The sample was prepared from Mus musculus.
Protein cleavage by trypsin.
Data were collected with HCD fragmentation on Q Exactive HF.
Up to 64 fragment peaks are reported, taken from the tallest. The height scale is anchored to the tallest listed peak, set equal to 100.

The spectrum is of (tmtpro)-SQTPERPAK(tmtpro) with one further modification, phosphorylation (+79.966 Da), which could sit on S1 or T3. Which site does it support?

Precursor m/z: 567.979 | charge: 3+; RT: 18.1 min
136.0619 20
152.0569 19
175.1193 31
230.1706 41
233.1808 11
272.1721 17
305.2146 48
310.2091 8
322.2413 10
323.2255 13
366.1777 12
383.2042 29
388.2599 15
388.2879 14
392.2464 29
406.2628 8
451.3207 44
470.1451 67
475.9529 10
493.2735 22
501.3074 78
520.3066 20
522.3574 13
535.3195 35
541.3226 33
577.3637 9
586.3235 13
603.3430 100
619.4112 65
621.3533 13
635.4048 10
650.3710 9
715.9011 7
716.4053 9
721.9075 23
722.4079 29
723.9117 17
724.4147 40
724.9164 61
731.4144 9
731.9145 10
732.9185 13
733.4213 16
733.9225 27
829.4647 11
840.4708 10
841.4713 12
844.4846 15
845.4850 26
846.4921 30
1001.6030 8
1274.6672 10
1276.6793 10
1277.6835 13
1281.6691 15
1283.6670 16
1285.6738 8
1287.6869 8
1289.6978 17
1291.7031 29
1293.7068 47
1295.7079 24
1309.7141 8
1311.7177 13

The modification is assigned to T3: (tmtpro)-SQT(ph)PERPAK(tmtpro). There is a fit between b1 at 392.2464 and b2 at 520.3066 and T3, and none between b1 at 392.2464 and b2 at 520.3066 and S1.

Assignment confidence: 0.99
Labelled peaks: [(603.3430, "b3-H3PO4"), (501.3074, "y6^2+"), (619.4112, "y3"), (305.2146, "tag ion"), (451.3207, "y1"), (535.3195, "p-H3PO4^3+"), (392.2464, "b1"), (383.2042, "int. PER"), (493.2735, "b6-H3PO4^2+"), (520.3066, "b2"), (388.2599, "y4^2+"), (522.3574, "y2"), (1001.6030, "y6"), (310.2091, "y3^2+")]